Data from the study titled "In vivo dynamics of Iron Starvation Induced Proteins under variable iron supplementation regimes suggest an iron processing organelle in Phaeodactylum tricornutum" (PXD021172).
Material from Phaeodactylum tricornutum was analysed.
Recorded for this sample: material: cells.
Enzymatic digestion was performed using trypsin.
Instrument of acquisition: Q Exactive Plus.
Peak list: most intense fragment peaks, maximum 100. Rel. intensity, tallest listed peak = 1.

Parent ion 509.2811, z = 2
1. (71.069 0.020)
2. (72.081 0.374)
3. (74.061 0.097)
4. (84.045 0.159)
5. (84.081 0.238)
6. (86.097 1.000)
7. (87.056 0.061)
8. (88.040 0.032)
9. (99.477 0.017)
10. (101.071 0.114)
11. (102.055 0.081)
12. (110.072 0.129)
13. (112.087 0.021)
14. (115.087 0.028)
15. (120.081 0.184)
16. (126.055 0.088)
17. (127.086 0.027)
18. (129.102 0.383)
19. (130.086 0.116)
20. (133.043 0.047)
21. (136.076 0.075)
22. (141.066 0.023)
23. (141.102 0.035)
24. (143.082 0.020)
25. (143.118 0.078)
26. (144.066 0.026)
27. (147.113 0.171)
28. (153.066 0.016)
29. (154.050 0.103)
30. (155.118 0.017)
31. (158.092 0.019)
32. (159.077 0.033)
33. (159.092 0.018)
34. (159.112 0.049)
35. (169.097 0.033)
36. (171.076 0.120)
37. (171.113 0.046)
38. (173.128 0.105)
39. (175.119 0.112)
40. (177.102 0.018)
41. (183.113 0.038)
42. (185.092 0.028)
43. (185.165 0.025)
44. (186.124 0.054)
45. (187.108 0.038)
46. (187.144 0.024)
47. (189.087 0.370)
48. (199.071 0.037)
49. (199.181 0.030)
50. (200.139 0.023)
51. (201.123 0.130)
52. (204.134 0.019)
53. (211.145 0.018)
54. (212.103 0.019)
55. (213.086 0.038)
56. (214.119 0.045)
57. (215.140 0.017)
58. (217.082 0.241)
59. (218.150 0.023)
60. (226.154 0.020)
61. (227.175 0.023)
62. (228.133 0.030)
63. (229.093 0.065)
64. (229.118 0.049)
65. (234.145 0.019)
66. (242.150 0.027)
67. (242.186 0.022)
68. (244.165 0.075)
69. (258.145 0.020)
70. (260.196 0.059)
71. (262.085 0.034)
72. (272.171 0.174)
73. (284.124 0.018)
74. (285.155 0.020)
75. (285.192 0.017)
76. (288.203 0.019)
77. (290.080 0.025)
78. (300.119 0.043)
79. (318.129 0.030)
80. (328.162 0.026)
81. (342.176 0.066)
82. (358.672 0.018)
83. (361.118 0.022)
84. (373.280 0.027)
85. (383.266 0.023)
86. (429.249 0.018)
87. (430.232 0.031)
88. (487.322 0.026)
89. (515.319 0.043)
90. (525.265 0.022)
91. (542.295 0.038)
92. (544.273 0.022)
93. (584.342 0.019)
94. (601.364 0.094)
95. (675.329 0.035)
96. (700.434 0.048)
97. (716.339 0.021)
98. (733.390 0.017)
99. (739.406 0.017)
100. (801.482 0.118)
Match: SETVNNLLK - high, 99%
Modified residues: none
Formula: C43H76N12O16
Monoisotopic mass: 1016.5502 Da
Error: -2.5 ppm
Intensity explained: 64%
Backbone bonds with an ion: 7 of 8
Protein's organism: Phaeodactylum tricornutum
Measured neutral mass: 1016.548 Da
Order not shown by the fragments: S1-E2
Assignments: y1 (147.113), y2 (260.196), y3 (373.280), y4 (487.322), y4++ (244.165), y5 (601.364), y6 (700.434), y7 (801.482), b2 (217.082), b3 (318.129), y1-H2O (129.102), y1-NH3 (130.086), y2-H2O (242.186), y5-NH3 (584.342), b2-H2O (199.071), b3-H2O (300.119), a2 (189.087), TV-CO internal (173.128), TV-H2O internal (183.113), VN-CO internal (186.124), LL-CO internal (199.181), NL-CO internal (200.139), TV internal (201.123), VN internal (214.119), LL internal (227.175), NL internal (228.133), NN internal (229.093), VNN internal (328.162), NNL internal (342.176), immonium V (72.081), immonium T (74.061), immonium E-H2O (84.045), immonium K-NH3 (84.081), immonium L/I (86.097), immonium N (87.056), immonium E (102.055)